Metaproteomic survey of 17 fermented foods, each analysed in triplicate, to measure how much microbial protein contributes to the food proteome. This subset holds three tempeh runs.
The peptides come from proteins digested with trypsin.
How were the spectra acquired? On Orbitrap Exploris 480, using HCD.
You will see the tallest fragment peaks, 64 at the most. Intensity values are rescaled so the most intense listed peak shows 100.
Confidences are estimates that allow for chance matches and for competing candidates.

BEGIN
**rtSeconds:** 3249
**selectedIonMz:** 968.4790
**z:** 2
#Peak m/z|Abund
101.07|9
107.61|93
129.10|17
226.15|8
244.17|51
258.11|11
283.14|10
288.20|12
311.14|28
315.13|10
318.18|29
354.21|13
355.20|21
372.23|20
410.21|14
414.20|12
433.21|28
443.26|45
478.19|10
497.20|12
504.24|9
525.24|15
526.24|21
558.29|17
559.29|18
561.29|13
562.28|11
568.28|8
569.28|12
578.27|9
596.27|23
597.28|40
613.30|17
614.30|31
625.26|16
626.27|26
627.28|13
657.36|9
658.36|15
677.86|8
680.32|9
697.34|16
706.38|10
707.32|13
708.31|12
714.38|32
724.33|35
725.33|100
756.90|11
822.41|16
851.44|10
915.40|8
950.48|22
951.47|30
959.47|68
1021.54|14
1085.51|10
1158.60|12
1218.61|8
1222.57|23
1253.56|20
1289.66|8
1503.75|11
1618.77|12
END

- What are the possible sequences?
  EYMTGPVHGIHPLAN(deam)GGGK [0.99]

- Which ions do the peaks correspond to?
  129.10 [y1-H2O], 318.18 [y4], 355.20 [internal TGPV], 433.21 [y5], 504.24 [y6], 677.86 [y14^2+], 697.34 [y8-NH3], 706.38 [y15^2+], 714.38 [y8], 756.90 [y16^2+], 822.41 [y17^2+], 851.44 [y9], 915.40 [b8], 959.47 [p-H2O^2+], 1021.54 [y11], 1085.51 [b10], 1158.60 [y12], 1222.57 [b11], 1503.75 [b14], 1618.77 [b15]

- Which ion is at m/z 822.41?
  For m/z 822.41, the assignment is y17^2+: the last 17 residues (MTGPVHGIHPLANGGGK), charge 2+.

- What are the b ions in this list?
  b8, b10, b11, b14 and b15.